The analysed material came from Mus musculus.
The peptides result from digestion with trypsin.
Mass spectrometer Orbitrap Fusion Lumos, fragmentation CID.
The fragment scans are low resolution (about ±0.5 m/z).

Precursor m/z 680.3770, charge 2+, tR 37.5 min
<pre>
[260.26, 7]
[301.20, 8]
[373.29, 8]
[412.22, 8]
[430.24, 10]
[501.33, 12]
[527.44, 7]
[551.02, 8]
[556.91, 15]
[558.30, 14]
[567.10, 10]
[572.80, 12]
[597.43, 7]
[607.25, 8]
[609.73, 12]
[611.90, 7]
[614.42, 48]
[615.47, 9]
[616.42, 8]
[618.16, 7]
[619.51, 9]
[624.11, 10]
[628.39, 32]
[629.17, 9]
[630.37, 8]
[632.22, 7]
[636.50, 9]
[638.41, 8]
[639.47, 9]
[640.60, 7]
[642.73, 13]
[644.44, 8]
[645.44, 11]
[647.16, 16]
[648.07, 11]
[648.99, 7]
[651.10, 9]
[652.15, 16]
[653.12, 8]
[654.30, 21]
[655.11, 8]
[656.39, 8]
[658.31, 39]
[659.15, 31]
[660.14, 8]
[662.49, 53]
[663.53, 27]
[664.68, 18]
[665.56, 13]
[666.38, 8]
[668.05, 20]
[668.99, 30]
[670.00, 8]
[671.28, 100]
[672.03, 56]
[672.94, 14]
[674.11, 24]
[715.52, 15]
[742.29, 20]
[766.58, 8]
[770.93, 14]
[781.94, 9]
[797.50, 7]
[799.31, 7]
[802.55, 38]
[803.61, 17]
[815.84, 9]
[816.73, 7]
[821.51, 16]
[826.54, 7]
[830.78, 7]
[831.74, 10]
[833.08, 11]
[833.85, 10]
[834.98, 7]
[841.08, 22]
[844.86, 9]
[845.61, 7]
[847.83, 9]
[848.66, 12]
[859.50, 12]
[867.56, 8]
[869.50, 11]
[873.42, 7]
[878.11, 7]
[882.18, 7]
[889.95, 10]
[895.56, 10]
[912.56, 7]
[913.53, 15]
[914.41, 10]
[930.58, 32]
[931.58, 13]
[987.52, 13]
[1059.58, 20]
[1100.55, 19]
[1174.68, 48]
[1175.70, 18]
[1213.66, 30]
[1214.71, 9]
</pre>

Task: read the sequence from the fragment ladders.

The uncharged mass of the precursor at m/z 680.3770 (2+) is 1358.739 Da.

The y-ion series, read from the C-terminus, with a start of 19.018 (water plus a proton):
y2 260.26: +241.24 = a gap consistent with K/Q + L/I
y3 373.29: +113.03 = L/I
y4 501.33: +128.04 = K/Q
y5 614.42: +113.09 = L/I
y6 715.52: +101.10 = T
y7 802.55: +87.03 = S
y8 930.58: +128.03 = K/Q
y9 1059.58: +129.00 = E
y10 1174.68: +115.10 = D
From the last y ion to the whole peptide (MH+): 185.07 = a gap consistent with A + N, or G + K/Q

b ions, from the N-terminus, starting at a proton (1.007):
b 301.20: +300.19 = a gap consistent with H + Y, or N + W
b 430.24: +129.04 = E
b 558.30: +128.06 = K/Q
b 645.44: +87.14 = S
b 859.50: +214.06 = a gap consistent with D + V, or L/I + T
b 987.52: +128.02 = K/Q
b 1100.55: +113.03 = L/I
b 1213.66: +113.11 = L/I
Interval from the last b ion to the full peptide (MH+ less H2O): 128.08 = K/Q

Result: [185.07]DE(K/Q)STL(K/Q)LL(K/Q), incomplete where a mass is shown. L = Leu or Ile.

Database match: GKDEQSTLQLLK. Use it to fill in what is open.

185.07 = GK (calculated 185.116)
Peptide mass: 1358.741 Da (calculated).

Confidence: 99%
Annotation: p-H2O++ = 671.28 | y5 = 614.42 | y10 = 1174.68 | y7 = 802.55 | y8 = 930.58 | b11 = 1213.66 | y9 = 1059.58 | b10 = 1100.55 | y10 M+1 = 1175.70 | y7 M+1 = 803.61 | y6 = 715.52 | y8-NH3 = 913.53 | b5 = 558.30 | b9 = 987.52 | y8 M+1 = 931.58 | b8 = 859.50 | y4 = 501.33 | b6 = 645.44 | b4 = 430.24 | y8-NH3 M+1 = 914.41 | y5 M+1 = 615.47 | b11 M+1 = 1214.71 | b3 = 301.20 | y3 = 373.29 | b4-H2O = 412.22 | y2 = 260.26 | y5-NH3 = 597.43 | y8-H2O = 912.56